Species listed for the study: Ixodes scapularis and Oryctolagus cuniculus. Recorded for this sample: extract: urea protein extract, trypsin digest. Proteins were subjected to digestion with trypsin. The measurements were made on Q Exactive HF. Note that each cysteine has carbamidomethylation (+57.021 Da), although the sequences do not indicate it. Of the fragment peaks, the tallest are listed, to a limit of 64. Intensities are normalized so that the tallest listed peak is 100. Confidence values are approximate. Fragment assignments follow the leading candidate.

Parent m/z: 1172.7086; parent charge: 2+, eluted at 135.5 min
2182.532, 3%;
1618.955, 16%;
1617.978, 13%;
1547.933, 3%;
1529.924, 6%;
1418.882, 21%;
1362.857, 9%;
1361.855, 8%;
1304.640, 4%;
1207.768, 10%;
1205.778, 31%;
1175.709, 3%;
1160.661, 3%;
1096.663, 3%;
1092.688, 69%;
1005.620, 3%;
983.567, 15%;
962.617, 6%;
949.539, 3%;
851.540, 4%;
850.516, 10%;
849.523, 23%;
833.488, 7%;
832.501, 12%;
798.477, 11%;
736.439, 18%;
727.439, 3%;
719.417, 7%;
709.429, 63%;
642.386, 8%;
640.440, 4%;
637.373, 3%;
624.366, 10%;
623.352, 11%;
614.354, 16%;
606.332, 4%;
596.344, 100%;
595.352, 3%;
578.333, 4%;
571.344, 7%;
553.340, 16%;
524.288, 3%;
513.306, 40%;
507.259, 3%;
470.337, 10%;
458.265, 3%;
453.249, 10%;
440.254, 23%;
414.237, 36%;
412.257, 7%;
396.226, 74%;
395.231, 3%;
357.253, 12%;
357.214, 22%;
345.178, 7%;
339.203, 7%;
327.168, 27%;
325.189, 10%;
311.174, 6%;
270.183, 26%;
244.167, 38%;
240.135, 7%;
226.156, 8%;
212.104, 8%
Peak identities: [(212.10, "internal PN"), (226.16, "y2-H2O"), (244.17, "y2"), (270.18, "b2"), (325.19, "internal LPN"), (339.20, "b3-H2O"), (345.18, "internal SGVT"), (357.21, "b3"), (357.25, "y3"), (396.23, "b4-H2O"), (412.26, "internal IQAV"), (414.24, "b4"), (453.25, "internal PNIQ"), (470.34, "y4"), (513.31, "b5"), (524.29, "internal PNIQA"), (596.34, "b6-H2O"), (614.35, "b6"), (623.35, "internal PNIQAV"), (640.44, "y6"), (709.43, "b7-H2O"), (727.44, "b7"), (798.48, "b8"), (983.57, "b10"), (1092.69, "y10"), (1205.78, "y11"), (1361.86, "y13"), (1362.86, "y13 13C"), (1418.88, "y14"), (1529.92, "y15-NH3"), (1617.98, "y16")]
Proposed sequence: [Carbamyl]-LLSGVTIAQGGVLPNIQAVLLPK
Match probability: 90%
Monoisotopic mass: 2343.3890 Da
Precursor error: +5.8 ppm
Explained intensity: 72%
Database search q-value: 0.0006
Stretches of unproven order: L1-L2, G11-V12, P14-Q17, A18-V19, P22-K23